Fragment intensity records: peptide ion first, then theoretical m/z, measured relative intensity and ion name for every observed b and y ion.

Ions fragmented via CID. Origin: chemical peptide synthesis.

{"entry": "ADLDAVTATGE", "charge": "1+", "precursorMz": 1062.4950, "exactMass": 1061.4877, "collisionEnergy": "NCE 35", "masses": [415.182,478.214,486.219,577.283,585.288,648.320,686.336,757.373,763.347,858.420,876.431,915.442,991.458], "heights": [194,204,102,133,316,82,367,1000,71,806,184,275,51], "ion": ["b4","y5","b5","y6","b6","y7","b7","b8","y8","b9","y9","b10","y10"]}

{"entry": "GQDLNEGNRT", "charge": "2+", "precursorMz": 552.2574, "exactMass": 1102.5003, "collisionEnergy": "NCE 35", "masses": [186.087,276.167,301.114,345.662,390.210,414.198,447.231,459.717,492.728,523.747,528.241,576.274,657.284,690.317,714.305,803.401,828.348,918.428,984.449], "heights": [141,141,224,24,94,224,624,82,1000,165,141,400,188,670,35,247,59,670,59], "ion": ["b2","y2","b3","y6++","y3","b4","y4","y8++","b9++","y9++","b5","y5","b6","y6","b7","y7","b8","y8","b9"]}

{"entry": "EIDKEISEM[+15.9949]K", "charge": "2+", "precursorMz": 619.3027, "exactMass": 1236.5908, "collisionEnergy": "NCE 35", "masses": [294.148,358.161,423.191,440.726,486.256,498.239,510.223,546.250,554.781,623.307,728.383,752.349,815.415,880.444,944.457,995.471,1091.493], "heights": [435,130,174,435,174,522,1000,87,1000,43,478,783,174,348,304,609,261], "ion": ["y2","b3","y3","y7++","b4","y8++","y4","b9++","y9++","y5","b6","y6","b7","y7","b8","y8","b9"]}

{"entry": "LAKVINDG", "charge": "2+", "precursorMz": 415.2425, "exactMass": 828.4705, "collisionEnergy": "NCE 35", "masses": [185.128,191.066,305.109,313.223,320.213,358.701,377.727,517.262,525.376,639.419,645.357,716.394,754.446], "heights": [340,180,490,80,20,20,1000,150,670,260,850,200,10], "ion": ["b2","y2","y3","b3","b6++","y7++","b7++","y5","b5","b6","y6","y7","b7"]}